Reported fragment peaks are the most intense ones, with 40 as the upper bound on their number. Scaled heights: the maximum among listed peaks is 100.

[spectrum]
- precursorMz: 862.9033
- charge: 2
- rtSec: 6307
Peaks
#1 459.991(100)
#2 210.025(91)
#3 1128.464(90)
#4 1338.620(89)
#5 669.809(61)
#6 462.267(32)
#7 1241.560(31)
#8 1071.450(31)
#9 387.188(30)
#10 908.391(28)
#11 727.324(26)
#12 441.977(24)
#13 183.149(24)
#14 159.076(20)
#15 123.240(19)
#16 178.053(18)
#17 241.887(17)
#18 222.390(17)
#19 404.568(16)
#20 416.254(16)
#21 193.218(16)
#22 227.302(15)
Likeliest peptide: ASIDPLGYESDDSISR (confidence 99%)
Modifications: none; Molecular formula: C72H113N19O30; Calculated monoisotopic mass: 1723.7901 Da; Share of listed intensity explained: 54%; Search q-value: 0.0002; Precursor neutral mass: 1723.792 Da; Order not fixed by the main ion series: A1-S2, E9-D12, S13-R16
Assigned peaks:
159.076 b2
387.188 b4
462.267 y4
669.809 y12^2
727.324 y13^2
908.391 y8
1071.450 y9
1128.464 y10
1241.560 y11
1338.620 y12

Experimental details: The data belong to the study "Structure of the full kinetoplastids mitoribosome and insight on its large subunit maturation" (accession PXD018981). Species in the dataset: Leishmania tarentolae and Trypanosoma cruzi cruzi. The proteins underwent trypsin digestion. MS instrument: Q Exactive.